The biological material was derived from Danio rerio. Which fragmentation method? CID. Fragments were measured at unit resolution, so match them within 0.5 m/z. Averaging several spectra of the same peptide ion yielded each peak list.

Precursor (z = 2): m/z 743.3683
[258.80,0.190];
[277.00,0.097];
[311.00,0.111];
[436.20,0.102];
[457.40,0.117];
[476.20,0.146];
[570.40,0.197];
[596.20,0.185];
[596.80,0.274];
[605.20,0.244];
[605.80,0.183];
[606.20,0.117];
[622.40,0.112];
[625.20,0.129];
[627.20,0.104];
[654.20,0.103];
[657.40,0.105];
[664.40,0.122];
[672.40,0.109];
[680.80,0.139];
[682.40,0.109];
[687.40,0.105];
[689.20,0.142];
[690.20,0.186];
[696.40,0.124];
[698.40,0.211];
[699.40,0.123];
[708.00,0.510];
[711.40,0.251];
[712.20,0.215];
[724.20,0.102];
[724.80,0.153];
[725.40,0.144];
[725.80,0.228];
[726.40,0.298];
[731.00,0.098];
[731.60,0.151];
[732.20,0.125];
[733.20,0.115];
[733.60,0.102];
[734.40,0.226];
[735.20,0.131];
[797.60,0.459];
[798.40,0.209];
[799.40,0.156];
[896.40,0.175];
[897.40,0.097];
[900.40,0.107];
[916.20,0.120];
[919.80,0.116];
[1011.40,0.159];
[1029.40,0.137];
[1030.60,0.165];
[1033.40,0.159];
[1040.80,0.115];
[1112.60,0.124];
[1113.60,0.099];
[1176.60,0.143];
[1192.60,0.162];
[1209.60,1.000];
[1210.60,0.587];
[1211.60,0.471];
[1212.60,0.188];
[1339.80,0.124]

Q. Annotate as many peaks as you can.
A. 457.40 is y3, 570.40 is y4, 698.40 is y5, 797.60 is y6, 896.40 is y7, 1112.60 is y9, 1209.60 is y10, 277.00 is b2, 689.20 is b6, 1029.40 is b9, 1176.60 is b10, 1339.80 is b11, 1192.60 is y10-NH3, 1011.40 is b9-H2O, 734.40 is prec-H2O 2+, 699.40 is y5 13C, 798.40 is y6 13C, 897.40 is y7 13C, 1113.60 is y9 13C, 1210.60 is y10 13C

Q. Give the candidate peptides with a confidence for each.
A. M(+15.99)EPDTVVQIFYK
ID confidence: near certain
Could also be: n/a

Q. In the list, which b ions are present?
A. b2, b6, b9, b10 and b11.